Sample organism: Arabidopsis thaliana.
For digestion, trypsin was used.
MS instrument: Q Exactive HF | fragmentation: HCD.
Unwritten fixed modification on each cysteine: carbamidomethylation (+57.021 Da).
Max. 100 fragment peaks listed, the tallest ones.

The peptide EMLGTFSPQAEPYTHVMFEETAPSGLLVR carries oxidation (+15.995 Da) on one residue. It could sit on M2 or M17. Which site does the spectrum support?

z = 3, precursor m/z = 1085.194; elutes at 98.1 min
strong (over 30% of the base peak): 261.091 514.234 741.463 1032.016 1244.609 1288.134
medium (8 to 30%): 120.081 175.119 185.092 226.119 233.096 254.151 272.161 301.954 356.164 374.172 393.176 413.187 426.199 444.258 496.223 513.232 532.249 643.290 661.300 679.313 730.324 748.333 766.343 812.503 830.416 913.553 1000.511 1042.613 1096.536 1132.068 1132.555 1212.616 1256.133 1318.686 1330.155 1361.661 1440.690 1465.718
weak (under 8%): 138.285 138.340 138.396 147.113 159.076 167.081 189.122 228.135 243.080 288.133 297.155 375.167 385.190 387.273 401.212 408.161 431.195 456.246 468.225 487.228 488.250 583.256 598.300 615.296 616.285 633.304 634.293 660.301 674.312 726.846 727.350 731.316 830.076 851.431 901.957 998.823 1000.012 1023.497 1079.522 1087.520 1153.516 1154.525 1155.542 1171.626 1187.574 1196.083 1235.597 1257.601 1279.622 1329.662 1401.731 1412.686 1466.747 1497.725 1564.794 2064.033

So it is M17: EMLGTFSPQAEPYTHVM(+15.99)FEETAPSGLLVR. b2 at 261.091, y18^2 at 1032.016 and y22^2 at 1244.609 will fit M17 but will not fit M2.

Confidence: near certain
Fragment matches:
  1244.609 y22^2
  261.091 b2
  1032.016 y18^2
  741.463 y7
  1288.134 y23^2
  514.234 b5-H2O
  748.333 b7-H2O
  233.096 a2
  1212.616 y22-CH4SO^2
  661.300 b6-H2O
  1361.661 y24^2
  356.164 b3-H2O
  426.199 internal PQAE
  766.343 b7
  175.119 y1
  1132.068 y20^2
  1256.133 y23-CH4SO^2
  185.092 internal SP
  913.553 y9
  679.313 b6
  1440.690 y26^2
  226.119 internal PQ
  532.249 b5
  1465.718 y13
  812.503 y8
  254.151 internal LGT-H2O
  1000.511 y18-CH4SO^2 iso1
  374.172 b3
  413.187 b4-H2O
  120.081 Imm-F
  393.176 internal GTFS
  1318.686 y12
  1096.536 y19^2
  272.161 internal LGT
  1330.155 y24-CH4SO^2 iso1
  431.195 b4
  297.155 internal PQA
  1023.497 y18-NH3^2
  159.076 internal GT
  1087.520 y19-H2O^2
  901.957 y16^2
  1000.012 y18-CH4SO^2
  1171.626 y11
  1235.597 y22-H2O^2
  1279.622 y23-NH3^2
  598.300 internal PYTHV
  1401.731 y13-CH4SO
  1187.574 y21-NH3^2
  1196.083 y21^2
  1079.522 p-NH3^3
  387.273 y3
  851.431 y15^2
  1564.794 y14
  243.080 b2-H2O
  1329.662 y24-CH4SO^2
  167.081 internal SP-H2O